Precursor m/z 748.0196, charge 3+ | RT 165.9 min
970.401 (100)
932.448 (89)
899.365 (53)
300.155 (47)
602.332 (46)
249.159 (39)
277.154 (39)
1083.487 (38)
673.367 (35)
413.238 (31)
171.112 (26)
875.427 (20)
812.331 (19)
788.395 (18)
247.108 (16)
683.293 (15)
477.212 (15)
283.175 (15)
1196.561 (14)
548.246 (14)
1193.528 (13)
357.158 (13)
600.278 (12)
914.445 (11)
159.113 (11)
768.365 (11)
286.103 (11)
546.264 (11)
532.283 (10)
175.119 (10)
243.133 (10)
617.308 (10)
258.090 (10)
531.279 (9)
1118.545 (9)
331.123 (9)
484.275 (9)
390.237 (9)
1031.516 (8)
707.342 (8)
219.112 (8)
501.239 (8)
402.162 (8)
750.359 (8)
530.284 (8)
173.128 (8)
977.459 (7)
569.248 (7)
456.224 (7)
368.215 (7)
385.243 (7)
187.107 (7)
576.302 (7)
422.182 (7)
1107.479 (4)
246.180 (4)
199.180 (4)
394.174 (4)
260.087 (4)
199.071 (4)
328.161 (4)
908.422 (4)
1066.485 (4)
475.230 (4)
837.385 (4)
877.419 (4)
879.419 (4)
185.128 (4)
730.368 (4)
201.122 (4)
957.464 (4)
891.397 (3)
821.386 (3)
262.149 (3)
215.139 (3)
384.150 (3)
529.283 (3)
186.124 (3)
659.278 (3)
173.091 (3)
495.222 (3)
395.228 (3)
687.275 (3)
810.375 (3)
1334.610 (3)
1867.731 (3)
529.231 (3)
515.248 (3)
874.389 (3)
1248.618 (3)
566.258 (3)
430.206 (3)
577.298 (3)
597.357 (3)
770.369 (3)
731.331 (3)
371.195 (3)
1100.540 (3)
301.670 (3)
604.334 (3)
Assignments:
246.180	y2
173.128	y3 2+
602.332	y5
301.670	y5 2+
673.367	y6
788.395	y7
875.427	y8
932.448	y9
1031.516	y10
1118.545	y11
1334.610	y13
277.154	b2
390.237	b3
576.302	b5
707.342	b6
821.386	b7
908.422	b8
914.445	y9-H2O
1100.540	y11-H2O
249.159	a2
260.087	GSD internal
300.155	LAD internal
331.123	GSDA internal
357.158	PC[+57.0215]V internal
456.224	PC[+57.0215]VV internal
Best hit: IYLADMNSSESVGSDAPC[+57.0215]VVK
Match confidence: near certain
Calculated mass: 2241.0293 Da
Mass error: +3.4 ppm
Share of listed intensity explained: 39%
Cleavages seen: 15 of 20
Source protein: Serine/threonine-protein kinase VRK1 (VRK1, Q99986)
Position in protein: 51-71
Observed mass: 2241.037 Da

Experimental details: Sample species: Homo sapiens. Sample details: strain: K562; treatment: none (nuclear proteome); extract: nuclear extract, FASP digest; method: label-free, SAX fractionation; fraction: SAX pH 8. Fragmented by HCD.